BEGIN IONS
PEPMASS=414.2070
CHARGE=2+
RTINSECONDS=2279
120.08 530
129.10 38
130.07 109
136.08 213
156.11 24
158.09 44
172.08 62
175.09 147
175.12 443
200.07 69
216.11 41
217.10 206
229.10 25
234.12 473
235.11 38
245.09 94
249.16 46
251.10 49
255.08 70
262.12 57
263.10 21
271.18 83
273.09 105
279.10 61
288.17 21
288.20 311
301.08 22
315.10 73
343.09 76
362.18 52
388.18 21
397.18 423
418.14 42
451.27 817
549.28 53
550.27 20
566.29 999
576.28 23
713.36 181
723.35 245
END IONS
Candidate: NFDYLR, probability 99%
Elemental formula: C38H54N10O11; Explained intensity: 69%; From protein: Complex I assembly factor TMEM126B, mitochondrial (TMEM126B, Q8IUX1); Residues: 60-65; Stretches of unproven order: none
Interpreted peaks:
* 566.29 = y4
* 451.27 = y3
* 120.08 = F immonium
* 234.12 = a2
* 175.12 = y1
* 288.20 = y2
* 136.08 = Y immonium
* 713.36 = y5
* 245.09 = b2-NH3
* 271.18 = y2-NH3
* 279.10 = int. DY
* 262.12 = b2
* 251.10 = int. DY-CO
* 158.09 = y1-NH3
* 235.11 = int. FD-CO
* 263.10 = int. FD

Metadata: The sample was obtained from Homo sapiens. Proteins were digested with trypsin. Fragmentation mode: HCD.